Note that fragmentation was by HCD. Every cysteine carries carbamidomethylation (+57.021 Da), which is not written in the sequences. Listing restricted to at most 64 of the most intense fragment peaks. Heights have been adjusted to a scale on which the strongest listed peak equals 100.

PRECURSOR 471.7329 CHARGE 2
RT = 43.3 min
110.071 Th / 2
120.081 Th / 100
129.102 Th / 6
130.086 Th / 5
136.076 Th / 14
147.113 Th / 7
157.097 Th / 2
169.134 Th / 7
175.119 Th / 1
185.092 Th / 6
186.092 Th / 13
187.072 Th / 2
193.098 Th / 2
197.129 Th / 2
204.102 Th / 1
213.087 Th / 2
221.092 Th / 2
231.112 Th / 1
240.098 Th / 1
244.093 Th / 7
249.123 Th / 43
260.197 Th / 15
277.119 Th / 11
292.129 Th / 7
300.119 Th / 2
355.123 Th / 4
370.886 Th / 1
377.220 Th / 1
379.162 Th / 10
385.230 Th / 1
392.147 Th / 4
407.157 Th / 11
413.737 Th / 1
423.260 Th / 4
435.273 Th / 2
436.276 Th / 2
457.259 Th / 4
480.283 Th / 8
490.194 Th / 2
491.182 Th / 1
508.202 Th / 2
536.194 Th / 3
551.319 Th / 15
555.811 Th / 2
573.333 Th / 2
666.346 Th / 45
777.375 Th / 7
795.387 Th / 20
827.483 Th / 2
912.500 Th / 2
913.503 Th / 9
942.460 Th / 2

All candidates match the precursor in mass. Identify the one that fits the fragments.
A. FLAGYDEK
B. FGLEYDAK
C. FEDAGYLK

Answer: C (FEDAGYLK).

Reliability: firm, 99%
Annotated peaks:
imm. F	120.081
y1-H2O	129.102
y1-NH3	130.086
imm. Y	136.076
y1	147.113
int. DA	187.072
int. GY-CO	193.098
int. GY	221.092
int. DAG	244.093
a2	249.123
y2	260.197
b2	277.119
int. AGY	292.129
b3	392.147
int. DAGY	407.157
y3	423.260
y4	480.283
y5	551.319
y6	666.346
y7-H2O	777.375
y7	795.387
precursor	942.460